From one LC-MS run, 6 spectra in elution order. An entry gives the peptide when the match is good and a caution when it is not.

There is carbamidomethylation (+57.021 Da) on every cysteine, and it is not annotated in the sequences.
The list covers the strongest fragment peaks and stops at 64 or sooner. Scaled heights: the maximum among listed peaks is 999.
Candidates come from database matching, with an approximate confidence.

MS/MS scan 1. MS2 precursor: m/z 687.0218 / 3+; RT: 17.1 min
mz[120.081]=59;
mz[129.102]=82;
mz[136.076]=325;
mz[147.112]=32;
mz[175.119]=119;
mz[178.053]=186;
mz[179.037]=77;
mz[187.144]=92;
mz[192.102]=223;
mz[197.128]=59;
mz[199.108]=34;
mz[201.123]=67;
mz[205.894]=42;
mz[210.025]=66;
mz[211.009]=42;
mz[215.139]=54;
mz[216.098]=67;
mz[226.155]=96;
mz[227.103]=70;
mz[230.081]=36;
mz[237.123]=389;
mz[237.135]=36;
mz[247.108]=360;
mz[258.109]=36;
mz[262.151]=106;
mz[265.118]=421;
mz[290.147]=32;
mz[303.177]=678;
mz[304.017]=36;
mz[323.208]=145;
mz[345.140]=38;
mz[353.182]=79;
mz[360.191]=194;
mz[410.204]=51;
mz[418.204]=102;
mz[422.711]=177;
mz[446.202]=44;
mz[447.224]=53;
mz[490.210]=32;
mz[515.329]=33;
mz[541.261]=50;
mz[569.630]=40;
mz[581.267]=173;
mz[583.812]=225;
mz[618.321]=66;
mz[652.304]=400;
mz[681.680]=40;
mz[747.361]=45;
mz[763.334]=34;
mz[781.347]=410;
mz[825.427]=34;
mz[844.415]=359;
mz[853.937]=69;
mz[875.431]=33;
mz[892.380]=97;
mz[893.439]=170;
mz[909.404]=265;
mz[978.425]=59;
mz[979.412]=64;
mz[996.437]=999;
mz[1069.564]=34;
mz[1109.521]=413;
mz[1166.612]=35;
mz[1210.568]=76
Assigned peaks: 175.119: y1 +R, 262.151: y2 +S, 618.321: y5 +QVE, 747.361: y6 +E, 844.415: y7 +P, 422.711: y7++, 1069.564: y9 +PK, 1166.612: y10 +P, 583.812: y10++, 825.427: y14++, 853.937: y15++ +G, 569.630: y15+++, 353.182: b3 +(pyro)-QLQ, 410.204: b4 +G, 893.439: b8, 447.224: b8++, 237.123: y4-NH3++, 875.431: b8-H2O, 197.128: a2, 323.208: internal-PPK
Sequence: (pyro)-QLQGPEKEPPKPEQVESR
Probability: 99%
Backbone bonds with an ion: 9 of 17 | Taxon: Homo sapiens | Observed mass: 2058.044 Da | Stretches of unproven order: Q1-Q3, P5-E8, P10-K11, Q14-E16

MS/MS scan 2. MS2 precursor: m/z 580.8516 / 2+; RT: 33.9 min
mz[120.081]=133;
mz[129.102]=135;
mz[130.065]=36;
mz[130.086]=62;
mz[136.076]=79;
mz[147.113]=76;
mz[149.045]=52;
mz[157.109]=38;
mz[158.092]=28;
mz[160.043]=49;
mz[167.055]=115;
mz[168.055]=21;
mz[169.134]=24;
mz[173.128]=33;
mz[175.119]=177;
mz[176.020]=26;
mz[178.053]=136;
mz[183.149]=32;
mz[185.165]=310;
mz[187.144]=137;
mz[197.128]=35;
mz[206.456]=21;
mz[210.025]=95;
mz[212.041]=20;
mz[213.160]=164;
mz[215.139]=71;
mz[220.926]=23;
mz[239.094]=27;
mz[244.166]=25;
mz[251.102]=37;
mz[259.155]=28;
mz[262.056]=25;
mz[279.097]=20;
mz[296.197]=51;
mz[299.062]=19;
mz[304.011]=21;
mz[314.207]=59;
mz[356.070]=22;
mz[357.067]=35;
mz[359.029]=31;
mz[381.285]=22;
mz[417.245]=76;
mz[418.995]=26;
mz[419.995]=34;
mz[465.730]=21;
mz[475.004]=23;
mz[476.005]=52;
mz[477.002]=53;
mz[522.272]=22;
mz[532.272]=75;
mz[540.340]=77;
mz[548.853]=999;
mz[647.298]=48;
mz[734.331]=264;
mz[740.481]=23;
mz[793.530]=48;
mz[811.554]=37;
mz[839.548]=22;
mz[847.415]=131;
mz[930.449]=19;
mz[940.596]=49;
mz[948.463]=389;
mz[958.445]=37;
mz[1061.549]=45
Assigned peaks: 175.119: y1 +R, 314.207: b5++, 740.481: b6 +L, 839.548: b7 +V, 157.109: y1-H2O, 158.092: y1-NH3, 793.530: y7-CH4SO, 940.596: y8-CH4SO, 811.554: a7, 548.853: p-CH4SO++, 120.081: immonium F
Sequence: RFPIILVM(ox)R
Probability: 90%
Backbone bonds with an ion: 4 of 8 | Taxon: Homo sapiens | Observed mass: 1159.689 Da | Stretches of unproven order: R1-I5

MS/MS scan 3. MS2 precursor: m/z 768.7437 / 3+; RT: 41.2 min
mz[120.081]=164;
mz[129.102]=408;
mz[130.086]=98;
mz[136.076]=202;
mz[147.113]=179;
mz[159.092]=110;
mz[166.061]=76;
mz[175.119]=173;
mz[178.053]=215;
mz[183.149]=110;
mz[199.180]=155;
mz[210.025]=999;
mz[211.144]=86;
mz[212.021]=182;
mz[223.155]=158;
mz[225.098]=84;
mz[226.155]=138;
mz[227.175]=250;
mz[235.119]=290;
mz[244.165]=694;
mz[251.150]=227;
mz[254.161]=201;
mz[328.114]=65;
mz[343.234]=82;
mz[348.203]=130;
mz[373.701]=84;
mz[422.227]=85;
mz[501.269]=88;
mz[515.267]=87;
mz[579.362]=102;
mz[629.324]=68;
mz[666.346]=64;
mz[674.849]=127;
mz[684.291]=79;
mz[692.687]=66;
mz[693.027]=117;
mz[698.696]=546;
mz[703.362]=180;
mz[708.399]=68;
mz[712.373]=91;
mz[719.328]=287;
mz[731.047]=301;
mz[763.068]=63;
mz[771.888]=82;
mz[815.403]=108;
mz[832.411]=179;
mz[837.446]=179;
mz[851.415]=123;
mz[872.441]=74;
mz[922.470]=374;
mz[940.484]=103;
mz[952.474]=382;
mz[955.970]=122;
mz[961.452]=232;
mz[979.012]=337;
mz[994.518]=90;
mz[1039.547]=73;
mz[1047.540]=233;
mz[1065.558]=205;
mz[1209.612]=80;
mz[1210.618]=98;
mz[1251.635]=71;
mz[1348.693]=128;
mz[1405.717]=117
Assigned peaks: 175.119: y1 +R, 579.362: y4 +YKI, 708.399: y5 +E, 837.446: y6 +E, 952.474: y7 +D, 1065.558: y8 +I, 1251.635: y9 +W, 1348.693: y10 +P, 674.849: y10++, 1405.717: y11 +G, 703.362: y11++, 771.888: y12++ +H, 815.403: y13++ +S, 922.470: y15++ +TI, 979.012: y16++ +L, 1047.540: y17++ +H, 698.696: y17+++, 731.047: y18+++ +P, 211.144: b2 +IP, 348.203: b3 +H, 183.149: a2, 763.068: p-NH3+++, 136.076: immonium Y, 159.092: immonium W
Sequence: IPHLTISHGPWIDEEYKIR
Probability: 99%
Backbone bonds with an ion: 15 of 18 | Taxon: Homo sapiens | Observed mass: 2303.209 Da | Stretches of unproven order: T5-I6, Y16-I18

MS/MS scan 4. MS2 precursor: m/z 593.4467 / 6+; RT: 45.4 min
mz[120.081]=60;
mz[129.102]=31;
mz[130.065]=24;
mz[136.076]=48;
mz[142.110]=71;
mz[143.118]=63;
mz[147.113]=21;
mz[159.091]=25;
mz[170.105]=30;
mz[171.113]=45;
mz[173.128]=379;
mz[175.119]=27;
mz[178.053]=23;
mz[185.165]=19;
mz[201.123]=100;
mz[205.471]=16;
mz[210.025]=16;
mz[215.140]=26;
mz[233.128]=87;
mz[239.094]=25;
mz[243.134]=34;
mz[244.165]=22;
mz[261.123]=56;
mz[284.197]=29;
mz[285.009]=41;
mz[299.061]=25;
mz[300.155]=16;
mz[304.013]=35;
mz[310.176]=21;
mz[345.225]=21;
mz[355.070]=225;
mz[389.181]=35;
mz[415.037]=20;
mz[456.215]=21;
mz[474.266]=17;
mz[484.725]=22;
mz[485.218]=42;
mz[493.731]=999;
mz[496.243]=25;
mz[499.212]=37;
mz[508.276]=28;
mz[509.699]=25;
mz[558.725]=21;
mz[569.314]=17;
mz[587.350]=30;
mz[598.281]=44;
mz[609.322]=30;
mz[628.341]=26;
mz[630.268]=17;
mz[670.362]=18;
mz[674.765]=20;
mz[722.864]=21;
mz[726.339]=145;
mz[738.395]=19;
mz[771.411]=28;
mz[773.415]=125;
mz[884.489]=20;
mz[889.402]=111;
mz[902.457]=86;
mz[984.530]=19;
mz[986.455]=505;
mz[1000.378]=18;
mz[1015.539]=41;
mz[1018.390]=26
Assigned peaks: 175.119: y1 +R, 569.314: y5, 670.362: y6 +T, 771.411: y7 +T, 884.489: y8 +L, 902.457: y15++, 558.725: b10++, 233.128: y4-NH3++, 674.765: b12-H2O++, 136.076: immonium Y, 159.091: immonium W
Sequence: KEDEHSSTSDYSLICWHHICSVLTTSGHLR
Probability: 60%
Other possibilities: anything else - 40%
Observed mass: 3554.637 Da

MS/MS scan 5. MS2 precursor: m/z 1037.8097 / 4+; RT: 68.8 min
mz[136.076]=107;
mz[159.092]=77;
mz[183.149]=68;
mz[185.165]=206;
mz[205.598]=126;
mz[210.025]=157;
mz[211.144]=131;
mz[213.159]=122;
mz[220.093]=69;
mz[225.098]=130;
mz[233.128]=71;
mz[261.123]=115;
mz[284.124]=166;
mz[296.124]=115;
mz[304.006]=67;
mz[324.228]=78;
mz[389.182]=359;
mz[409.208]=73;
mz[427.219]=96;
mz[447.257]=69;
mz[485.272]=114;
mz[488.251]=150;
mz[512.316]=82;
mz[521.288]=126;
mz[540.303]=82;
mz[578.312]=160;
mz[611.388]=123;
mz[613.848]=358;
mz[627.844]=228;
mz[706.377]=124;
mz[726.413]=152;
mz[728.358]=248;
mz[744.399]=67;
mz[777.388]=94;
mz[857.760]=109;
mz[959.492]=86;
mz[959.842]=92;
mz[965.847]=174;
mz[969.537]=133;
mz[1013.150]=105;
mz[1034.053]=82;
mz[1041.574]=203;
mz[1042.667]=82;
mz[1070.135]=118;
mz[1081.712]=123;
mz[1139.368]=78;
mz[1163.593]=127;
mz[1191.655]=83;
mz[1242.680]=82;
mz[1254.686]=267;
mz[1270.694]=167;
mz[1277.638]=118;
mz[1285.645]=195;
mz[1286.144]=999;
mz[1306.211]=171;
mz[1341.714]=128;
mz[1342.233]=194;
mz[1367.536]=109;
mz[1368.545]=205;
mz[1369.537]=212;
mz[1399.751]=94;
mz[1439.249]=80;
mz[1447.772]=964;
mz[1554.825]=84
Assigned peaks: 744.399: y7, 1041.574: y10 +PSL, 521.288: y10++, 1191.655: y22++, 1270.694: y24++ +GT, 1306.211: y25++ +A, 1447.772: y28++ +PDA, 512.316: b4, 611.388: b5 +V, 726.413: b6 +D, 969.537: b8 +KD, 485.272: b8++, 578.312: b9++ +W, 1254.686: b10 +V, 627.844: b10++, 1439.249: y28-NH3++, 284.124: internal-PDA, 427.219: internal-EPSL, 136.076: immonium Y, 159.092: immonium W
Sequence: RLIEVDKDWVPDAAGTSLYVRPVLIGNEPSLGVSQPTR
Probability: 90%
Backbone bonds with an ion: 11 of 37 | Taxon: Homo sapiens | Observed mass: 4147.210 Da | Stretches of unproven order: R1-E4, K7-D8, P11-A13, G15-T16, S17-E28, P29-L31, G32-R38

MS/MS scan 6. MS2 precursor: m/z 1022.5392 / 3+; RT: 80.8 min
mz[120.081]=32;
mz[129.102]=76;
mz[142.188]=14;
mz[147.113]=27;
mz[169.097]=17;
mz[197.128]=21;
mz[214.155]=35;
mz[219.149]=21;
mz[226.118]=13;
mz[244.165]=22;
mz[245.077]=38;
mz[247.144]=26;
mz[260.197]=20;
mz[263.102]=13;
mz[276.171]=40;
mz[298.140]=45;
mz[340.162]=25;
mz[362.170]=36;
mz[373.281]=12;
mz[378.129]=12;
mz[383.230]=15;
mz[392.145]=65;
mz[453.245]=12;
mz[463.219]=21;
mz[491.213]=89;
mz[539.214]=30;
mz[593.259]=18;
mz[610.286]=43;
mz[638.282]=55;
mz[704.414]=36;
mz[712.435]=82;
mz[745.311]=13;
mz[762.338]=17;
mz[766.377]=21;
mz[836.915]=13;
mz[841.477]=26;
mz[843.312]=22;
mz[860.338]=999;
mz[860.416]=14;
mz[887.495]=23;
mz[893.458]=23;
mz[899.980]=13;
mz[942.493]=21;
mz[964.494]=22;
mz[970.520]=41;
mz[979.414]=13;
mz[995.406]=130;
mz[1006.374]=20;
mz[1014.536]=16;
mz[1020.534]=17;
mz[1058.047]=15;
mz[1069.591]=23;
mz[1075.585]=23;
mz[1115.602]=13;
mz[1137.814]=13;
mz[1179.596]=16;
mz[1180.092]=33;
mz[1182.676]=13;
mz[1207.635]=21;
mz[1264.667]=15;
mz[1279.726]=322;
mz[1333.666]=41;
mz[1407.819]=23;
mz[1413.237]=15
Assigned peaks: 147.113: y1 +K, 244.165: y2 +P, 1115.602: y9, 1058.047: y18++, 1207.635: y21++ +GEL, 129.102: y1-H2O, 214.155: a2
Sequence: QLPAEIGELCNLITLDVAHNQLEHLPK
Probability: 60%
Other possibilities: anything else - 40%
Observed mass: 3064.596 Da
Likely co-fragmented peptide: VFDEFKPLVEEPQNLIK (2+), giving 247.144: b2, 260.197: y2, 362.170: b3, 373.281: y3, 491.213: b4, 638.282: b5, 712.435: y6, 766.377: b6, 841.477: y7, 970.520: y8, 1069.591: y9, 1075.585: b9, 1182.676: y10, 1279.726: y11, 1333.666: b11, 1407.819: y12

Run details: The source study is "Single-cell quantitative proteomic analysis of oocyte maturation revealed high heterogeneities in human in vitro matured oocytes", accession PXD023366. The sample is from Homo sapiens. Sample details: material: oocyte (single cell); time: metaphase II; treatment: in vitro maturation. Digestion: trypsin. Data were collected with HCD fragmentation on Q Exactive HF.